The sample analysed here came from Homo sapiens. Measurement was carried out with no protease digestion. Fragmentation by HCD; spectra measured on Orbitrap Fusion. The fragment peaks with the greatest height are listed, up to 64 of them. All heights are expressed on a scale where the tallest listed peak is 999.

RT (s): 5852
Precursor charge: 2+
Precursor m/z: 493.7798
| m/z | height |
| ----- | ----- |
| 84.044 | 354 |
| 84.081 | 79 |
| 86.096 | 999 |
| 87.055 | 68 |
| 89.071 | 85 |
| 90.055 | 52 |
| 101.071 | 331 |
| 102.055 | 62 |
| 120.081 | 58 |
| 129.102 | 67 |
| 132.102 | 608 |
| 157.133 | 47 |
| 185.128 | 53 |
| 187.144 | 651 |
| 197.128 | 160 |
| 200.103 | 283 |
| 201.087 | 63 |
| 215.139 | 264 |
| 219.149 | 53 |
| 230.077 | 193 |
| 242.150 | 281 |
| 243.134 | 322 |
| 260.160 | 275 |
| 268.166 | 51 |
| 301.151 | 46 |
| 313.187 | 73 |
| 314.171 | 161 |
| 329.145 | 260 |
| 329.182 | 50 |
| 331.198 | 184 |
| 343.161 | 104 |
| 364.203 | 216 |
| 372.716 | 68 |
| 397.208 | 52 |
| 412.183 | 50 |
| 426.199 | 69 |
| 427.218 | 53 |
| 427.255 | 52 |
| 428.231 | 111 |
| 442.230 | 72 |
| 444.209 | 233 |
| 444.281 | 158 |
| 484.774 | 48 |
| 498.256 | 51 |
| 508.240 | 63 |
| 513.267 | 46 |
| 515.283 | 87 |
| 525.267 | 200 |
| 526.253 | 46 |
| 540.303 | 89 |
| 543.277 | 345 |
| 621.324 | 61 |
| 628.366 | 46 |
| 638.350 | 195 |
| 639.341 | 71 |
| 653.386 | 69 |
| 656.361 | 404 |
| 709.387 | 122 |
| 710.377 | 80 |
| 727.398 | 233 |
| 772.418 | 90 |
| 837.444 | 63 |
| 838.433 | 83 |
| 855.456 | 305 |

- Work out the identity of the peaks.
  84.044: imm. Q-NH3
86.096: imm. L/I
87.055: imm. N
101.071: imm. Q
132.102: y1
157.133: int. LA-CO
185.128: int. LA
187.144: a2
197.128: b2-H2O
200.103: int. AQ
215.139: b2
230.077: int. ND
242.150: y2-H2O
243.134: y2-NH3
260.160: y2
313.187: y3-H2O
314.171: y3-NH3
329.145: int. NDV
329.182: b3
331.198: y3
343.161: int. LND
426.199: b4-H2O
427.255: y4-NH3
442.230: int. LNDV
444.209: b4
444.281: y4
484.774: prec-H2O^2
515.283: a5
525.267: b5-H2O
526.253: b5-NH3
543.277: b5
628.366: a6
638.350: b6-H2O
639.341: b6-NH3
656.361: b6
709.387: b7-H2O
710.377: b7-NH3
727.398: b7
772.418: y7
837.444: b8-H2O
838.433: b8-NH3
855.456: b8

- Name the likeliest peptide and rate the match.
  1. TLNDVLAQL (prob. 99%)